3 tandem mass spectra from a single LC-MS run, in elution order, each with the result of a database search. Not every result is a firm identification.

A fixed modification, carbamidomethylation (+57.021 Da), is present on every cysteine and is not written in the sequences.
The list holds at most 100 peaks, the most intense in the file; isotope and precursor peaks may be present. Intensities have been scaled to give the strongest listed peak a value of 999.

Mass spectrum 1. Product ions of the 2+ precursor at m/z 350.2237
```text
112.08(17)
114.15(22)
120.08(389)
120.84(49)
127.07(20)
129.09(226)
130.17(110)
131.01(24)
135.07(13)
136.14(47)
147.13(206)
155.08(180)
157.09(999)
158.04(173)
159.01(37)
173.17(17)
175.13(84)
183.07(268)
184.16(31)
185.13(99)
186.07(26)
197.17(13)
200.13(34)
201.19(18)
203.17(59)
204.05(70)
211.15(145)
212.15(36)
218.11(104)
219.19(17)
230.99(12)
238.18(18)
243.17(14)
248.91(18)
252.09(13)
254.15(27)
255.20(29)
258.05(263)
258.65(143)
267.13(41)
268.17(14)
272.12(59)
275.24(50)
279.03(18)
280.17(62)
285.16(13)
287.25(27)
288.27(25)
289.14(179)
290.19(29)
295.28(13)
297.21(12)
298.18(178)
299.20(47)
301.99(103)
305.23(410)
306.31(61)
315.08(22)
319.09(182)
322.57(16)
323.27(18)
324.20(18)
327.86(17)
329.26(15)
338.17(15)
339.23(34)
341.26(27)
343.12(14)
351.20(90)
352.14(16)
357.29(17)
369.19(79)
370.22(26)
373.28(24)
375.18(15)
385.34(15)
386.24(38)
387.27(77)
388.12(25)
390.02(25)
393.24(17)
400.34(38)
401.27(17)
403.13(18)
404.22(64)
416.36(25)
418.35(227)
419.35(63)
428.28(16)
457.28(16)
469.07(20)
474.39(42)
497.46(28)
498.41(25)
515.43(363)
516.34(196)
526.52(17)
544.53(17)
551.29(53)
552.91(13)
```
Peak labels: [(147.13, "y1 +K"), (218.11, "y2 +A"), (305.23, "y3 +S"), (418.35, "y4 +L"), (515.43, "y5 +P"), (185.13, "b2 +AI"), (129.09, "y1-H2O"), (200.13, "y2-H2O"), (157.09, "a2"), (254.15, "a3"), (419.35, "y4 isotope")]
Possible peptides: {"AIPLSAK": 0.95}
Modified residues: none | Error: +0.2 ppm | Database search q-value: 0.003 | Protein's organism: Methylorubrum extorquens

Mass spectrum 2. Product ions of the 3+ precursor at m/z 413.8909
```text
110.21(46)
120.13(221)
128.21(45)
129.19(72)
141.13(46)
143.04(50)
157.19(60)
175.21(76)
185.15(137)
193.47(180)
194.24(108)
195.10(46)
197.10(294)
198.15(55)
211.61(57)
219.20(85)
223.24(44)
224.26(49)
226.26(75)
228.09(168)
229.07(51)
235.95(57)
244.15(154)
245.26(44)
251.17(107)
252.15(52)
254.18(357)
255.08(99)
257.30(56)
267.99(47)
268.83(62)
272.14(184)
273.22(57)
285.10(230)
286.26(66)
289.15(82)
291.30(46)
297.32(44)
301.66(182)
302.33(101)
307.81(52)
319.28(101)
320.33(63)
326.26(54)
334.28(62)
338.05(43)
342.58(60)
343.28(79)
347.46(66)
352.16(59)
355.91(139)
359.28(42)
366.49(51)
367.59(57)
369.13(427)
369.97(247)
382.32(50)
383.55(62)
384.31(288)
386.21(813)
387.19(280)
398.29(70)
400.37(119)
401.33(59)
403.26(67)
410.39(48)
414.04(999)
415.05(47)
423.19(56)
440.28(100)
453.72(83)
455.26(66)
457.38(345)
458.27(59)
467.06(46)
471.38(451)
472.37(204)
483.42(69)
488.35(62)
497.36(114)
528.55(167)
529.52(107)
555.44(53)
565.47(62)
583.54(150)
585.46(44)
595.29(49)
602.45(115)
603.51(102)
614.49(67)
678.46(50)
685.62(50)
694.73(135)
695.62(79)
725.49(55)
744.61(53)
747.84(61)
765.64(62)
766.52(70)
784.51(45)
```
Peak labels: [(289.15, "y2 +RN"), (386.21, "y3 +P"), (457.38, "y4 +A"), (528.55, "y5 +A"), (384.31, "b3 +VFH"), (440.28, "y4-NH3"), (219.20, "a2"), (497.36, "b4 or y10²⁺"), (110.21, "imm. H"), (120.13, "imm. F"), (387.19, "y3 isotope"), (458.27, "y4 isotope")]
Possible peptides: {"VFHLGGTAAPRN": 0.80}

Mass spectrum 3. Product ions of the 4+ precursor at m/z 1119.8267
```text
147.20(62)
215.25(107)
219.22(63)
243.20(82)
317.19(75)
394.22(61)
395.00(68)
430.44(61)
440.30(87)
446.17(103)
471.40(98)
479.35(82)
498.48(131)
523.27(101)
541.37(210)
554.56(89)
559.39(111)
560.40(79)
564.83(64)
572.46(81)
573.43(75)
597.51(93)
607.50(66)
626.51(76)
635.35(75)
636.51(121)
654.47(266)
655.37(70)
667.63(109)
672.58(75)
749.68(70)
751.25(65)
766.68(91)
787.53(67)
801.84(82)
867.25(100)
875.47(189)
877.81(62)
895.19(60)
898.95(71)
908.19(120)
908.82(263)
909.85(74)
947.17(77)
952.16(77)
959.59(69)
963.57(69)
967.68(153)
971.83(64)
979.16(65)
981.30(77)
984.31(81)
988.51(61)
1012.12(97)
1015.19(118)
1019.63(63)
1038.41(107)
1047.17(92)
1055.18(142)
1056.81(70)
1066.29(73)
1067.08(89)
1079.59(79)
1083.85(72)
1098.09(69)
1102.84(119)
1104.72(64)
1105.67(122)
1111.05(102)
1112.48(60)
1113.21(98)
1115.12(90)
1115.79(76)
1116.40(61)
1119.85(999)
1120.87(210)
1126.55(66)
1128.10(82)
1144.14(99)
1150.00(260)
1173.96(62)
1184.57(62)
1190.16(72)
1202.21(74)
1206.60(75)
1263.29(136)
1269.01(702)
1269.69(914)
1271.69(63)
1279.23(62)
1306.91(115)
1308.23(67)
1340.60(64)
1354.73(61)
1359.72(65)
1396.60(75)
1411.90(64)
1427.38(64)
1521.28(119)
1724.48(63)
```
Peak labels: nothing assigned
Possible peptides: not identified

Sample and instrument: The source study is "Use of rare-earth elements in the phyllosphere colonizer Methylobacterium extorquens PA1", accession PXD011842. Material from Methylorubrum extorquens PA1 was analysed. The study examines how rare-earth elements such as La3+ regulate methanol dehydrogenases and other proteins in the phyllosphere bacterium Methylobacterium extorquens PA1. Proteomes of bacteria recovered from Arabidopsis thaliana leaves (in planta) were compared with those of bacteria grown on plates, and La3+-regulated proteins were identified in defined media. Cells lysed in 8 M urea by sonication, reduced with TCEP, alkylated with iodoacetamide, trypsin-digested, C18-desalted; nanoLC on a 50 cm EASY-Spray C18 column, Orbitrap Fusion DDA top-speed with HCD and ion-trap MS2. Conditions of this sample: strain: PA1; material: bacterial cells. Enzymatic digestion was performed using trypsin. Recorded with HCD fragmentation (instrument: Orbitrap Fusion). Fragment tolerance: 0.5 m/z.